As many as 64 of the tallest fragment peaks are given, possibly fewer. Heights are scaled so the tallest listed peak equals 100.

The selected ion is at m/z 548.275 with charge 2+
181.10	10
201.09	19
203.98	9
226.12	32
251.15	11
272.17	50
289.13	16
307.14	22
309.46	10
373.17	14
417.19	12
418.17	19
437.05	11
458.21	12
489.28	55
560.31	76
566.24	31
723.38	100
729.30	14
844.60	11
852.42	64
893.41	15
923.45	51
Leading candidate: ATAEYAGSGLR
Assignment confidence: firm
Other possibilities: -
Modified residues: none
Monoisotopic mass: 1094.5356 Da
Intensity explained: 62%
Bond coverage: 5 of 10
Identified fragments: AE internal = 201.09, b3-H2O = 226.12, b4 = 373.17, y5 = 489.28, y6 = 560.31, y7 = 723.38, y8 = 852.42, y9 = 923.45

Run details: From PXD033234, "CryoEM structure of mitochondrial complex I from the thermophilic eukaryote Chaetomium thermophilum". The analysed material came from Thermochaetoides thermophila. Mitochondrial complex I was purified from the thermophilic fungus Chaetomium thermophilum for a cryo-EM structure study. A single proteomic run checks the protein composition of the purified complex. Digestion protease: trypsin. MS2 spectra: HCD, acquired on Orbitrap Fusion Lumos.